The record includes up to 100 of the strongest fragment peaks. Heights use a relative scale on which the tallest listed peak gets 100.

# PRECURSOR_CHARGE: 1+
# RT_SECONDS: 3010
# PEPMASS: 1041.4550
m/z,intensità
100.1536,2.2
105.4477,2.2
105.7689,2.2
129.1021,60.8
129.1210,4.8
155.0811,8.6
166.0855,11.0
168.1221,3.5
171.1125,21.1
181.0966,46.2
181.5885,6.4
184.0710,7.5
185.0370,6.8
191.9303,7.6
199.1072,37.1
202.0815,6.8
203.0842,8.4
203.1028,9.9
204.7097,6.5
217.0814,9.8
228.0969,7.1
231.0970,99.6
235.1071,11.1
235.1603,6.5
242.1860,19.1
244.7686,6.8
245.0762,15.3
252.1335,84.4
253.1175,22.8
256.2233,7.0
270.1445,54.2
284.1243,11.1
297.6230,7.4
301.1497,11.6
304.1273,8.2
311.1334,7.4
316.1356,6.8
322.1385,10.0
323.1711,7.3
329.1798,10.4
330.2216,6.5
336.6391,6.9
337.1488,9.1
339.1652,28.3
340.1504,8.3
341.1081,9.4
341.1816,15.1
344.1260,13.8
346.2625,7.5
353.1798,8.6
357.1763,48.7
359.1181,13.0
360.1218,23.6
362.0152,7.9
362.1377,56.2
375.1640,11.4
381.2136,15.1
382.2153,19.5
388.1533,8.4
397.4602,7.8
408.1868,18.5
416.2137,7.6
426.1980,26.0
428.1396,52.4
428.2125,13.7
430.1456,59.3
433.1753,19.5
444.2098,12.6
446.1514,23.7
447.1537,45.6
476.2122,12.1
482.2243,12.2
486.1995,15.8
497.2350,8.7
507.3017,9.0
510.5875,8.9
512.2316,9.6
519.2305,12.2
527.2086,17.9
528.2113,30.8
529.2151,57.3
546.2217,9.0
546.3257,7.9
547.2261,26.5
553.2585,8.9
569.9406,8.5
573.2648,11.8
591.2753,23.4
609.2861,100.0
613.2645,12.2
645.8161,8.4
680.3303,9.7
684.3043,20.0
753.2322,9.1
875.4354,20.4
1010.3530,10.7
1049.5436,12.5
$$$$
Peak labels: 609.29 y6 | 231.10 b2 | 252.13 APT-H2O internal | 362.14 b3 | 270.14 APT internal | 357.18 PTAS internal | 591.28 y6-H2O | 253.12 y2 | 684.30 b7-H2O | 433.18 b4 | 341.18 APTA internal | 444.21 PTASS internal | 613.26 b6-H2O | 235.11 y2-H2O | 166.09 y1 | 322.14 y3-H2O | 203.10 a2 | 680.33 y7 | 512.23 y5 | 340.15 y3
Interpretation: TEMAPTASSF - 0.99
Elemental formula: C44H68N10O17S
Calculated mass: 1040.4485 Da
Precursor error: -0.7 ppm
Intensity explained: 36%
Source protein: ADP-ribosylation factor-like protein 4D (ARL4D, P49703)
Taxon: Homo sapiens
Precursor neutral mass: 1040.448 Da

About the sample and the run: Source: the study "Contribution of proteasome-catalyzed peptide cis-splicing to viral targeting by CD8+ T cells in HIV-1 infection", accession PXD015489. Organism: Homo sapiens. The peptides were analyzed without enzymatic digestion. The mass spectrometer used for acquisition was Orbitrap Fusion Lumos.